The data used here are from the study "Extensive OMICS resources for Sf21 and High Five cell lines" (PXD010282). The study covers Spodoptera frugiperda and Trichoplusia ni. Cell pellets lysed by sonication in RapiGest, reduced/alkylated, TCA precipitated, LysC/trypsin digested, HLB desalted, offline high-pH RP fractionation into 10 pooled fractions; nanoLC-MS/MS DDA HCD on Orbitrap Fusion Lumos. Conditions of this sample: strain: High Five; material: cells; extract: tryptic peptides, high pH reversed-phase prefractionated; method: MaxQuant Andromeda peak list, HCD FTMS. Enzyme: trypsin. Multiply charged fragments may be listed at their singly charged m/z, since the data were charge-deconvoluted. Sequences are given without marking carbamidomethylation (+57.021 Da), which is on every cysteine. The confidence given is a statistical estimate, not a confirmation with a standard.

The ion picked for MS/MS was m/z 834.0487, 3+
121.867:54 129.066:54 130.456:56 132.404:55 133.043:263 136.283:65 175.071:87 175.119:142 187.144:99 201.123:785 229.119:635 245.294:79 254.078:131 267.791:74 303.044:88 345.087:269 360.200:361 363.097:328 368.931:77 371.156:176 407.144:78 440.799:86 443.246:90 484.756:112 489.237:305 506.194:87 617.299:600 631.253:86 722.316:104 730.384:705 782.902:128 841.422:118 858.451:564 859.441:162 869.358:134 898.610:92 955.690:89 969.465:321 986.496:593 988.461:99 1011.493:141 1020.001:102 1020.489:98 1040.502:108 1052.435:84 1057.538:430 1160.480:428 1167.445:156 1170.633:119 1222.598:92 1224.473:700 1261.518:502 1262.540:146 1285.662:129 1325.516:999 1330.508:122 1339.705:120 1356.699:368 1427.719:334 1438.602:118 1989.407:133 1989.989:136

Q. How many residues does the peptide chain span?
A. Length: 22 residues.

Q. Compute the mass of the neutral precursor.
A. Take the m/z, subtract 1.00728, multiply what remains by 3, and you get 2499.124 Da.

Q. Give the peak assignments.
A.
ion	m/z
y1 +R	175.12
y3 +AN	360.20
y4 +E	489.24
y5 +Q	617.30
y6 +L	730.38
y7 +Q	858.45
y8 +Q	986.50
y9 +A	1057.54
y10 +L	1170.63
y11 +D	1285.66
y12 +A	1356.70
y13 +A	1427.72
y14^2+ +H	782.90
y18^2+	1020.00
b3 +DSC	363.10
b12	1330.51
b13^2+ +L	722.32
y7-NH3	841.42
y8-NH3	969.47
y8-H2O^2+	484.76
y9-NH3	1040.50
y18-NH3^2+	1011.49
b3-H2O	345.09
a2	175.07
DL-CO internal	201.12
DL internal	229.12
CVM(+15.99) internal	407.14
imm(C(cam))	133.04

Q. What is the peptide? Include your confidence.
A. DSCVM(+15.99)AQQHAADLAQQLQEANR (0.99)